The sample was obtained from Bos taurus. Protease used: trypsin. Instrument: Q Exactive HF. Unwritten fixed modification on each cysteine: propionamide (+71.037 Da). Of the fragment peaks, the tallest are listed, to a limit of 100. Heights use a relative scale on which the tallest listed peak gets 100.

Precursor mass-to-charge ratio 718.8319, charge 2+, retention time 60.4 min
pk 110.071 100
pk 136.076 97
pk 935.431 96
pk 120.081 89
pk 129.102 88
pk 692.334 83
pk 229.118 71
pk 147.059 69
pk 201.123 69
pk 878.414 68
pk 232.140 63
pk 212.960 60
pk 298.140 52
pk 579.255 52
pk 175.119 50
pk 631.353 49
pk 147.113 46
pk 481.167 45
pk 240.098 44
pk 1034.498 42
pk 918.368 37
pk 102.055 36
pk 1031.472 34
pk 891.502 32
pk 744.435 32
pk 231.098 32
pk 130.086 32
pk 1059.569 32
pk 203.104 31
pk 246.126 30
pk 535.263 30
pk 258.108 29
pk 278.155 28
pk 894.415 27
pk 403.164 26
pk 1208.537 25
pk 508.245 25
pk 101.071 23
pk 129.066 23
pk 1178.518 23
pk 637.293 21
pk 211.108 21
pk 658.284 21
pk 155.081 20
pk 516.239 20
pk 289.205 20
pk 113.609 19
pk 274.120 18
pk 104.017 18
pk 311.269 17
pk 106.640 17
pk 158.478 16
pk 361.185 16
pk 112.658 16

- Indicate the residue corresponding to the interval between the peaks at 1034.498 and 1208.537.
  The residue mass of cysteine (C) with propionamide is 174.046, which matches the gap of 174.039.

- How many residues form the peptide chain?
  12 residues long.

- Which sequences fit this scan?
  VECVGDDIAWMK
How sure: confident

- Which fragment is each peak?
  m/z 102.055: immonium E
m/z 129.102: y(1)-H2O
m/z 130.086: y(1)-NH3
m/z 147.113: y(1)
m/z 201.123: a(2)
m/z 211.108: b(2)-H2O
m/z 229.118: b(2)
m/z 278.155: y(2)
m/z 403.164: b(3)
m/z 535.263: y(4)
m/z 878.414: y(7)
m/z 935.431: y(8)
m/z 1034.498: y(9)
m/z 1208.537: y(10)